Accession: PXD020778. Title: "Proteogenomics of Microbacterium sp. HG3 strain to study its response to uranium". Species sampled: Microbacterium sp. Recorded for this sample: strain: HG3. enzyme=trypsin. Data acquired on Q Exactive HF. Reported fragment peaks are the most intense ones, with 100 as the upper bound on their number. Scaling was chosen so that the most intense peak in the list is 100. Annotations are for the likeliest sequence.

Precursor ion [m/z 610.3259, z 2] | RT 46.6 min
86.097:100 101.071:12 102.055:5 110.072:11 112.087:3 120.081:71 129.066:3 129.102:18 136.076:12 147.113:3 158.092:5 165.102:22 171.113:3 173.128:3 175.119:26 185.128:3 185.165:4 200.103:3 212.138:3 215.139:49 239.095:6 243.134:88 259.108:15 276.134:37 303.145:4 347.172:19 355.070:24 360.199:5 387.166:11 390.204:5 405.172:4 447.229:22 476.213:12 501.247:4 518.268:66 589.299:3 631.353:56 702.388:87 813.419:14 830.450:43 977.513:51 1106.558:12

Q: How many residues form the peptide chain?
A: The peptide has 11 residues.

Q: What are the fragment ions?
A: y1 175.119, y3 360.199, y4 447.229, y6 631.353, y8 830.450, y9 977.513, y10 1106.558, b2 243.134, b3 390.204, b4 518.268, b5 589.299, b6 702.388, y1-NH3 158.092, y5-NH3 501.247, y8-NH3 813.419, a2 215.139, internal AI 185.128, internal QA 200.103, internal FQ 276.134, internal FQA 347.172, internal EFQA 476.213, immonium L/I 86.097, immonium Q 101.071, immonium E 102.055, immonium R-NH3 112.087, immonium F 120.081

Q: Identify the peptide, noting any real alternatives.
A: IEFQAIASANR
Reliability: 0.99

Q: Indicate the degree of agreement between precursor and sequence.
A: The m/z should be 610.3251 in theory, so the error is +1.3 ppm.